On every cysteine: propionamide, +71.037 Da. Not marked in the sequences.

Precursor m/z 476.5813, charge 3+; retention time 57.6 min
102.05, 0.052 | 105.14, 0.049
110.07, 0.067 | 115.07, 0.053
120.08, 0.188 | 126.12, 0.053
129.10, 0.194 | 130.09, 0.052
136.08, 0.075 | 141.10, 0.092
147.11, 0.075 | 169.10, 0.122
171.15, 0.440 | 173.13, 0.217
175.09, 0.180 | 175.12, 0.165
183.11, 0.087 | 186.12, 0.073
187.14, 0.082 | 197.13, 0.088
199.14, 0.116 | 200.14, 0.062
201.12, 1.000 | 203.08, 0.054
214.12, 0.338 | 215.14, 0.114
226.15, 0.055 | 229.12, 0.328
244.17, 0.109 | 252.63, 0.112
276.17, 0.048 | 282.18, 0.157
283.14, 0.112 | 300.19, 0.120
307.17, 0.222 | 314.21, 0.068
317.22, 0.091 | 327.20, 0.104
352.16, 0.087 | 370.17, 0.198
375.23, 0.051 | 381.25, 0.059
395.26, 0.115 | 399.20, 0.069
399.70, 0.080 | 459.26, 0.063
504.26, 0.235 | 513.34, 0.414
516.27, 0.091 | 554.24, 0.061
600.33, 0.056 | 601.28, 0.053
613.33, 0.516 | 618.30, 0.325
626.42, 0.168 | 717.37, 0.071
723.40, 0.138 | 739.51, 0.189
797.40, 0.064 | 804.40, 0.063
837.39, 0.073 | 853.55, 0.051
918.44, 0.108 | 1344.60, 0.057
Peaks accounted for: y1 175.12, a2 201.12, b2 229.12, y4++ 252.63, y2 276.17, int LPA 282.18, int PAN 283.14, a3 314.21, int PANS 370.17, int LLPA 395.26, y4 504.26, y5-NH3 601.28, y5 618.30, y6 717.37, y7 804.40, y8 918.44
Putative peptide: DLLPANSVNPMTR
Probability: 99%
Elemental formula: C60H102N18O20S
Precursor error: -1.2 ppm
Observed mass: 1426.722 Da

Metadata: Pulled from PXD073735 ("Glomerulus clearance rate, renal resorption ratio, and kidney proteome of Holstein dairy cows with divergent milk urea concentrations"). Species: Bos taurus. Recorded for this sample: strain: German Holstein; material: kidney cortex and medulla; medium: total mixed ration, 15% crude protein. The proteins had been digested by trypsin. Instrument for these spectra: Q Exactive HF.